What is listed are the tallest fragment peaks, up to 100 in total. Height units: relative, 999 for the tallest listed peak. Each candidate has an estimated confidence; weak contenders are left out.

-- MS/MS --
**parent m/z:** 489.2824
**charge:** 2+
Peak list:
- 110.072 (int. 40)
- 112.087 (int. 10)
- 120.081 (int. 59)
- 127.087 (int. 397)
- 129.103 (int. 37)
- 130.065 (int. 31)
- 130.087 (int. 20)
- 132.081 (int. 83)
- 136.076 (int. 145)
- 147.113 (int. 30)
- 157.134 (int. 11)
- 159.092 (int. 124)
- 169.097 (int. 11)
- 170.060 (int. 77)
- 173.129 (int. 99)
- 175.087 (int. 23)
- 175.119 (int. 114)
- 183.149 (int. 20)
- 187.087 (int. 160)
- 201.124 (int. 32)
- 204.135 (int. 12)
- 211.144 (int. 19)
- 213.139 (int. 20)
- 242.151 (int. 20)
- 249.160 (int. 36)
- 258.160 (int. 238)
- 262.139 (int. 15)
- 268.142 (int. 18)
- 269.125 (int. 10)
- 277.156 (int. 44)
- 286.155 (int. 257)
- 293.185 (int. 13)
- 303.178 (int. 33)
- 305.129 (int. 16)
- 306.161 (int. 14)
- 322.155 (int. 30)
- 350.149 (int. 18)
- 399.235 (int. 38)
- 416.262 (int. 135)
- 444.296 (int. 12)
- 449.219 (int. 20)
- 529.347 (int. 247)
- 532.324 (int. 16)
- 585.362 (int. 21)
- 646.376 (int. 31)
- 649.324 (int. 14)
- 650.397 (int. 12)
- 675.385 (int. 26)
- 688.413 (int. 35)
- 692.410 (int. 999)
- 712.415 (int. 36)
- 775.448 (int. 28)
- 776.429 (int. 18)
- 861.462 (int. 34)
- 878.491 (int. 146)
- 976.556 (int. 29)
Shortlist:
#1 VWYIIQR	99%
Modifications: none
Formula: C48H72N12O10
Calculated mass: 976.5494 Da
Explained intensity: 65%
Bonds covered: 6 of 6
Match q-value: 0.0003
Observed mass: 976.550 Da
Residues whose order the peaks leave open: none
Ion assignments: 175.119 is y1, 303.178 is y2, 416.262 is y3, 529.347 is y4, 692.410 is y5, 878.491 is y6, 286.155 is b2, 449.219 is b3, 675.385 is b5, 399.235 is y3-NH3, 861.462 is y6-NH3, 268.142 is b2-H2O, 258.160 is a2, 242.151 is int IQ, 249.160 is int YI-CO, 277.156 is int YI, 322.155 is int WY-CO, 350.149 is int WY, 112.087 is immonium R-NH3, 136.076 is immonium Y, 159.092 is immonium W

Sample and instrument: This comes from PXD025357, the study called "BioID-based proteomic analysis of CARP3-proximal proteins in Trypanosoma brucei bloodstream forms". Sample source (organism): Trypanosoma brucei. Recorded for this sample: material: cells; time: bloodstream form. Cleaved with trypsin. These spectra were measured on Q Exactive. Fragment peaks have been charge-reduced to 1+ wherever their charge could be determined.